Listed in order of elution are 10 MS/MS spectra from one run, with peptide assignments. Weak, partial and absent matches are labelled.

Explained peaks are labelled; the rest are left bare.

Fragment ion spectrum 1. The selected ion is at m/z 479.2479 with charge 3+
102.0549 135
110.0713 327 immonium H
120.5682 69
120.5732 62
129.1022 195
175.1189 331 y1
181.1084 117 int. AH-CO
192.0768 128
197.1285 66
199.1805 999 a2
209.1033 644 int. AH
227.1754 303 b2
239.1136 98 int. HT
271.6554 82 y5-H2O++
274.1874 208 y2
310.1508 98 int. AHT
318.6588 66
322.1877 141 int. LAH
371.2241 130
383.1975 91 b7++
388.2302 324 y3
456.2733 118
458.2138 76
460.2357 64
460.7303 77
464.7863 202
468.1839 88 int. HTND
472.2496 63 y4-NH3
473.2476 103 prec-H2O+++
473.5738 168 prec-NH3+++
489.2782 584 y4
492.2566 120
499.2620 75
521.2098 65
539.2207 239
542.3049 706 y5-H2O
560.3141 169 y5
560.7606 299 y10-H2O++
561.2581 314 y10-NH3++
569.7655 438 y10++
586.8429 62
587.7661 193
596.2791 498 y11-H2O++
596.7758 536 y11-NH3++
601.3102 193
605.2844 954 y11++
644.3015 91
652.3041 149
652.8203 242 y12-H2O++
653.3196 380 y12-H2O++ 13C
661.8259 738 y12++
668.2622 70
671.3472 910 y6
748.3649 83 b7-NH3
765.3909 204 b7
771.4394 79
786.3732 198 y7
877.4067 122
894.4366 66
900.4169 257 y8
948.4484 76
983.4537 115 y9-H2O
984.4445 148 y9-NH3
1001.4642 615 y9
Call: LLAHTNDE[-18.0106]ATNVR
Certainty: 70%
Other candidates: none of these (30%)

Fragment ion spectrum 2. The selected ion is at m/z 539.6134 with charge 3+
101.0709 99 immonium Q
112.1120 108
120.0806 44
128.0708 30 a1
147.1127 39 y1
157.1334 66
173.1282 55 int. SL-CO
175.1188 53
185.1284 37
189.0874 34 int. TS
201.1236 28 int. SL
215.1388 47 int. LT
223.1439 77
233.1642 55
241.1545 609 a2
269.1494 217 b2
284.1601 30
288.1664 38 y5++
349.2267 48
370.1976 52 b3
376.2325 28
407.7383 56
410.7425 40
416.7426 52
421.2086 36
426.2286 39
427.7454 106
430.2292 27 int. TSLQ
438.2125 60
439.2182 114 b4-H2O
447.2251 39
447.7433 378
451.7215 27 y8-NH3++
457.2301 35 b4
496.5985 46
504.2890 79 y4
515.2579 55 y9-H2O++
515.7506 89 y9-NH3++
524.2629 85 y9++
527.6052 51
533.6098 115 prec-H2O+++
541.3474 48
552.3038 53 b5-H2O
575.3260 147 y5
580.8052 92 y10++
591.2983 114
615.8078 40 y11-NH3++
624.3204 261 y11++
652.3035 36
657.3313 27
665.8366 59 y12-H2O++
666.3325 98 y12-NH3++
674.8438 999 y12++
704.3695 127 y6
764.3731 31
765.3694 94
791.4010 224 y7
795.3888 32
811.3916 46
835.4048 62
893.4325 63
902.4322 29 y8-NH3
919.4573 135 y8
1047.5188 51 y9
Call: [+26.0157]-ELTSLQQSEASNRK
Certainty: 85%
Other candidates: none of these (15%)
Calculated mass: 1615.8166 Da

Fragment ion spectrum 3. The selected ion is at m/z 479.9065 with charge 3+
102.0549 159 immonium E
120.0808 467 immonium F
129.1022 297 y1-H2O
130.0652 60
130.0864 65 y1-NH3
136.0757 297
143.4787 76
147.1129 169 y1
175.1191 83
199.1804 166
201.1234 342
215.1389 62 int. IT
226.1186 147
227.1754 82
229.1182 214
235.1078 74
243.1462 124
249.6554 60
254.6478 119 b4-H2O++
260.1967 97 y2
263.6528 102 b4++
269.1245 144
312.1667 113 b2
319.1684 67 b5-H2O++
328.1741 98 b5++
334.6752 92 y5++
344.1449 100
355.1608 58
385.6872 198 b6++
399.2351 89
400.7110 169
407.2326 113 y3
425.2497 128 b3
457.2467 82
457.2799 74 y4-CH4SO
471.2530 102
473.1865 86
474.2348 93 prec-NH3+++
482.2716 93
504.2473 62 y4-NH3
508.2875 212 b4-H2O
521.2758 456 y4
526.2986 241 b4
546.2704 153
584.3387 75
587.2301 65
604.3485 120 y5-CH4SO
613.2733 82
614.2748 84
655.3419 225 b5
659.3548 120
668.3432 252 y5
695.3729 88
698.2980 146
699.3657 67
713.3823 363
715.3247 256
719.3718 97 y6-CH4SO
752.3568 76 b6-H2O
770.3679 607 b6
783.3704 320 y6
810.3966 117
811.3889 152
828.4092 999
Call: [+26.0157]-ERITEDFNM[+15.9949]LK
Certainty: 80%
Other candidates: none of these (20%)

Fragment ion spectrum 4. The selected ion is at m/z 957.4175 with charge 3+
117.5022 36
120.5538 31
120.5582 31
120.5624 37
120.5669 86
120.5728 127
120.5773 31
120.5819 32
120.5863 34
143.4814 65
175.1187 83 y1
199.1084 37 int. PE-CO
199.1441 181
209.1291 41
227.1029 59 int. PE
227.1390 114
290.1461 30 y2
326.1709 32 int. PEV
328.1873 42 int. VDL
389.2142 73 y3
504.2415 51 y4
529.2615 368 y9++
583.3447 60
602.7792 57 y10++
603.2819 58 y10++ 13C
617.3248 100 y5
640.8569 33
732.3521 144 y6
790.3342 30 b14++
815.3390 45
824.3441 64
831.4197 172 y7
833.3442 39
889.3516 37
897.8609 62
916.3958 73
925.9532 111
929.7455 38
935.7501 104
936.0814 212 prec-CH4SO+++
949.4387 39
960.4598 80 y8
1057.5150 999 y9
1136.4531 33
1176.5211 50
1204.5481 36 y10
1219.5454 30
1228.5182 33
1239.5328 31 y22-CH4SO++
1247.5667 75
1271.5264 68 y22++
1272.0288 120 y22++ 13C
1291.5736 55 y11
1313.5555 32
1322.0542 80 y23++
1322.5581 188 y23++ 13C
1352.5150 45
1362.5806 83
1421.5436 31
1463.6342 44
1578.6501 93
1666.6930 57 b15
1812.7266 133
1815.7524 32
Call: [+43.0058]-ALTSDDDRPYADTDSM[+15.9949]PEVDLDVDR
Certainty: 85%
Other candidates: none of these (15%)
Calculated mass: 2869.2196 Da

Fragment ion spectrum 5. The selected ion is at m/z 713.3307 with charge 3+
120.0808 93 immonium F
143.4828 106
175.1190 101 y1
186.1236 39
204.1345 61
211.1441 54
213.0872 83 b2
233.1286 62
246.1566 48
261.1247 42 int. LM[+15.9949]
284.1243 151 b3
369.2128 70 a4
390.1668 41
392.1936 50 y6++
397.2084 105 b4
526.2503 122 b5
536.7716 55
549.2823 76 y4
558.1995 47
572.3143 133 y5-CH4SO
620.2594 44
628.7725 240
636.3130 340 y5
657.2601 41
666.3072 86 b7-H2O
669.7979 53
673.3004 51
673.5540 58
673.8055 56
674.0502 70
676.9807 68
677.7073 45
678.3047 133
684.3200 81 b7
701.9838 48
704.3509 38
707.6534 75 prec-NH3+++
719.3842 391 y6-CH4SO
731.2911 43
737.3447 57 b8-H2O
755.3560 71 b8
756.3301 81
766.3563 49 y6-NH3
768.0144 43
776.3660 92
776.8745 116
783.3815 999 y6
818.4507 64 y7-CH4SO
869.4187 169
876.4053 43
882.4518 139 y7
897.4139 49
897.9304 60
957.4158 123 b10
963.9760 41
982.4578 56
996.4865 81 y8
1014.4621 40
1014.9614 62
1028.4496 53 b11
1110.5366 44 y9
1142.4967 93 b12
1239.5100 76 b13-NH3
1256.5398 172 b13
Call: PDAIEGTASDANNVFSNLM[+15.9949]R
Certainty: 99%
Calculated mass: 2136.9746 Da

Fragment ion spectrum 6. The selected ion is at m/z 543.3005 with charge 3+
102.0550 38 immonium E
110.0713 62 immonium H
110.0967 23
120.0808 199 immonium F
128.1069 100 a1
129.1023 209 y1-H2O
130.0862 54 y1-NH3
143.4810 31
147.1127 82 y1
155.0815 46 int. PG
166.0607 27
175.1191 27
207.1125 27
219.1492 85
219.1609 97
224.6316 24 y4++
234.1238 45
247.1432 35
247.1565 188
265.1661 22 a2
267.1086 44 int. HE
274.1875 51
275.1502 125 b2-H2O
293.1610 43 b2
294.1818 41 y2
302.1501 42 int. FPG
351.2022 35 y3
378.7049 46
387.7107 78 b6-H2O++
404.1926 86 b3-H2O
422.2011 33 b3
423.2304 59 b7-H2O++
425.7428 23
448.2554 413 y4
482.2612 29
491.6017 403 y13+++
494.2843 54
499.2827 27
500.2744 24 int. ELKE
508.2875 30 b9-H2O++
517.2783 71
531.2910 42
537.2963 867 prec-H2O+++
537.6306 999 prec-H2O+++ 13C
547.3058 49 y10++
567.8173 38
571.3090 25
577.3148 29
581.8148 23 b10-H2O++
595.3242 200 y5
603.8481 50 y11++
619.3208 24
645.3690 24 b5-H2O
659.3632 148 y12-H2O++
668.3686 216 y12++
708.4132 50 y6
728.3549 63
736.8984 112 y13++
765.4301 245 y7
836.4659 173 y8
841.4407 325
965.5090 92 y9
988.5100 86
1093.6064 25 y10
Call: [+42.0106]-LHELKEAGLFPGFK
Certainty: 85%
Other candidates: none of these (15%)
Calculated mass: 1626.8770 Da

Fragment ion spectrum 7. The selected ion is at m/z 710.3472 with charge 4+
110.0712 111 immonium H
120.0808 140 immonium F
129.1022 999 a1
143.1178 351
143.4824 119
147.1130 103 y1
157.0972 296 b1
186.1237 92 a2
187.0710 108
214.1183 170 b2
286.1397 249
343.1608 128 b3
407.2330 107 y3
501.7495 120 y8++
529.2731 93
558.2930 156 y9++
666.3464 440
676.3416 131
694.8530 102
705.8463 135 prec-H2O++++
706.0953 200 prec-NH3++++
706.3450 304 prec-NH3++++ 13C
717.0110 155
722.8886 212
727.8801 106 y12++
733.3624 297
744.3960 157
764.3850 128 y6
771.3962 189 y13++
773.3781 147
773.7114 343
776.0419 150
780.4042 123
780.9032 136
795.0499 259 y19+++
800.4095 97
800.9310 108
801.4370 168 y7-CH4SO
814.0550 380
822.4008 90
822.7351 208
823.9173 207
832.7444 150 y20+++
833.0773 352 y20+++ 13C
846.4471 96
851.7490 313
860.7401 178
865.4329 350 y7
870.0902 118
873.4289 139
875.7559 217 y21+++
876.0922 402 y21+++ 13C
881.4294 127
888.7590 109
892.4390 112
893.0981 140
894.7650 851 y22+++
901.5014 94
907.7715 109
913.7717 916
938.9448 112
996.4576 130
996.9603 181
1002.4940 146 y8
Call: [+57.0215]-VGELNC[+57.0215]FEYKSPLEIHTIEDM[+15.9949]IK
Certainty: 40%
Other candidates: VGELNC[+57.0215]FEYK[+57.0215]SPLEIHTIEDM[+15.9949]IK (20%); VGE[+57.0215]LNC[+57.0215]FEYKSPLEIHTIEDM[+15.9949]IK (5%); VGELNC[+57.0215]FE[+57.0215]YKSPLEIHTIEDM[+15.9949]IK (5%); none of these (30%)

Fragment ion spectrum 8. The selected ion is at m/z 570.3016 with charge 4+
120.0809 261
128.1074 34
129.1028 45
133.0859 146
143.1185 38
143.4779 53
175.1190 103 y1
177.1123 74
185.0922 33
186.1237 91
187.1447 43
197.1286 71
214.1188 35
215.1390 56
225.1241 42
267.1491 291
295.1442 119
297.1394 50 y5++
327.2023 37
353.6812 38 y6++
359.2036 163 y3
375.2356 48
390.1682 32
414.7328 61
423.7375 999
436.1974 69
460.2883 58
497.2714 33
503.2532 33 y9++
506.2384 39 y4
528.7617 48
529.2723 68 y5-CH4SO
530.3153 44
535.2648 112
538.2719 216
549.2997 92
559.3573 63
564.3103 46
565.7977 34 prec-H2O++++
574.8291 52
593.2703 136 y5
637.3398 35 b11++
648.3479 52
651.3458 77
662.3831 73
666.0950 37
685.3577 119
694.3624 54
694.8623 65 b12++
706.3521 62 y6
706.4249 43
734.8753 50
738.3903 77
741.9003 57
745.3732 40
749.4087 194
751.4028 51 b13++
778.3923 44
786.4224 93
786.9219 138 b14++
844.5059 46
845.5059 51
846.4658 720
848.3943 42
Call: KVHINGC[+57.0215]HTLLS[+27.9949]LALSM[+15.9949]PSR
Certainty: 15%
Other candidates: K[+27.9949]VHINGC[+57.0215]HTLLSLALSM[+15.9949]PSR (10%); KVHINGC[+57.0215]HT[+27.9949]LLSLALSM[+15.9949]PSR (10%); none of these (65%)

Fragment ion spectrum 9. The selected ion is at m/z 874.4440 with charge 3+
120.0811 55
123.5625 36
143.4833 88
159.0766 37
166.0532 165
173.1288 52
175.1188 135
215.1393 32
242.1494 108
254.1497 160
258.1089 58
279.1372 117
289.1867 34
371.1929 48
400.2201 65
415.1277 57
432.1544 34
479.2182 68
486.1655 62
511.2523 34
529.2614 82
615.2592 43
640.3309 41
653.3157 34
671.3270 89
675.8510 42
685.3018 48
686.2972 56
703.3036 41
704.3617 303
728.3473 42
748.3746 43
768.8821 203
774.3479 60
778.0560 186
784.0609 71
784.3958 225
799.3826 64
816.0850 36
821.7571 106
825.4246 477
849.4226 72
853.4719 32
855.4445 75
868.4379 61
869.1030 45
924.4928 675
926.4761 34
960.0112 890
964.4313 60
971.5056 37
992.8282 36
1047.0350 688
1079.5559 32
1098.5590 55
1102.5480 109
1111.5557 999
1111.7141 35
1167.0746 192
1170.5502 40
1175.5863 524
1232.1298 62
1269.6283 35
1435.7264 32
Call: unassigned

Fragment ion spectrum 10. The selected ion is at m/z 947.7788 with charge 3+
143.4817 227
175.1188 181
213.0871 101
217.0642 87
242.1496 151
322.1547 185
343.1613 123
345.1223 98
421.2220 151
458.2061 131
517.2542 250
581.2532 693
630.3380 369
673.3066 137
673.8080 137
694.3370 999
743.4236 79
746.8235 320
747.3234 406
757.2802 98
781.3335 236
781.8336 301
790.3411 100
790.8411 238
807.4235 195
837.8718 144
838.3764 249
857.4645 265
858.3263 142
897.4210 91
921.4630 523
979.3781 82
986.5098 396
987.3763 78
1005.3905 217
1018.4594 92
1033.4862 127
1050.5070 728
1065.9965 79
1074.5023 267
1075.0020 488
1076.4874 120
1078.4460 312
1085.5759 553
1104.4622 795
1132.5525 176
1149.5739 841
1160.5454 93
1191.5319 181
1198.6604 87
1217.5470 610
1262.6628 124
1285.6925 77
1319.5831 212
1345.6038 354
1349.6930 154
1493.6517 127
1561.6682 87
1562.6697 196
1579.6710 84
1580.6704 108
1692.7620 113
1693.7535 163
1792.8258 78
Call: none found

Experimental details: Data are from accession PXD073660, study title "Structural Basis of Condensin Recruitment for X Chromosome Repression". Sample from Caenorhabditis elegans. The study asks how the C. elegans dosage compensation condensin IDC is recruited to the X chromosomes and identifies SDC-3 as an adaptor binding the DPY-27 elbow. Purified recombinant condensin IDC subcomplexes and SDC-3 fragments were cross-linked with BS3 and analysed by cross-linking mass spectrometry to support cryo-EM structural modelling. Recorded for this sample: treatment: BS3 cross-linking; dose: 0.5 mM BS3; extract: in-gel trypsin digest of cross-linked bands. For digestion, trypsin was used. The instrument in this experiment was Orbitrap Ascend.